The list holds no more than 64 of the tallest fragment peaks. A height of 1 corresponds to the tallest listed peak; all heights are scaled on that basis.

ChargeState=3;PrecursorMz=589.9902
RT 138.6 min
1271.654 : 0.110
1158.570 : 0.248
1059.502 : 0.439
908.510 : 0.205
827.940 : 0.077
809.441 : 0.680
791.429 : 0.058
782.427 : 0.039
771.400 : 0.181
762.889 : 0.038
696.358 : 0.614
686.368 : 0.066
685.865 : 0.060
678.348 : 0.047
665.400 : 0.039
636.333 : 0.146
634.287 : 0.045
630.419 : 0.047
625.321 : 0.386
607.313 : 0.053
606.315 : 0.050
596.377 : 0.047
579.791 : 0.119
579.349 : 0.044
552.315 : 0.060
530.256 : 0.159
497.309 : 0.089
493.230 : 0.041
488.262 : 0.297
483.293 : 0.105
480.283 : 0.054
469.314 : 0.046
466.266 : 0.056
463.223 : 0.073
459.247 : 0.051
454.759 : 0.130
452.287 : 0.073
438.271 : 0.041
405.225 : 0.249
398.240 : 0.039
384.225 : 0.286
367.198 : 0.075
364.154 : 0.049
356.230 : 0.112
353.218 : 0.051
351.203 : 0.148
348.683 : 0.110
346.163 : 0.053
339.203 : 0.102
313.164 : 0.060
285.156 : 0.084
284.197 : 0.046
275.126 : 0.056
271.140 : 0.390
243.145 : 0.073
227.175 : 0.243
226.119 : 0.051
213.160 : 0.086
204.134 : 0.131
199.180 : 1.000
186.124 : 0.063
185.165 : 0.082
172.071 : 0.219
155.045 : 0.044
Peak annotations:
y2	204.13
y3	351.20
y4	488.26
y5	625.32
y5(2+)	313.16
y6	696.36
y6(2+)	348.68
y7	809.44
y7(2+)	405.23
y8	908.51
y8(2+)	454.76
y9	1059.50
y9(2+)	530.26
y10	1158.57
y10(2+)	579.79
y11	1271.65
y11(2+)	636.33
y12(2+)	685.87
y14(2+)	771.40
y15(2+)	827.94
b2	227.18
b3	284.20
b4	398.24
b5	497.31
y2-H2O	186.12
y14-NH3(2+)	762.89
b5-NH3	480.28
a2	199.18
a5	469.31
internal GN	172.07
internal VL-CO	185.17
internal VL	213.16
internal GNV	271.14
internal HH	275.13
internal LGN	285.16
internal AHH	346.16
internal LVC[Trioxidation]	364.15
internal LGNV	384.23
internal LAHH	459.25
internal VLVC[Trioxidation]	463.22
internal AHHF	493.23
y12(2+) isotope	686.37
Top hit: LLGNVLVC[Trioxidation]VLAHHFGK
Probability correct: 90%
Molecular formula: C80H130N22O21S
Error: -0.8 ppm
Matched intensity: 85%
Bond coverage: 14 of 15
Neutral mass: 1766.949 Da
Residues whose order the peaks leave open: G15-K16

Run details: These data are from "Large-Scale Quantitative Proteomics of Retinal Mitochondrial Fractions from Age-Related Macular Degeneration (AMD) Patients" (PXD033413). Sample: Homo sapiens. Experimental condition: material: retinal pigment epithelium, organelle-enriched fraction; clinical group: no AMD (Minnesota Grading System stage 1). Digestion was done with trypsin. Spectra were acquired on Orbitrap Fusion Lumos.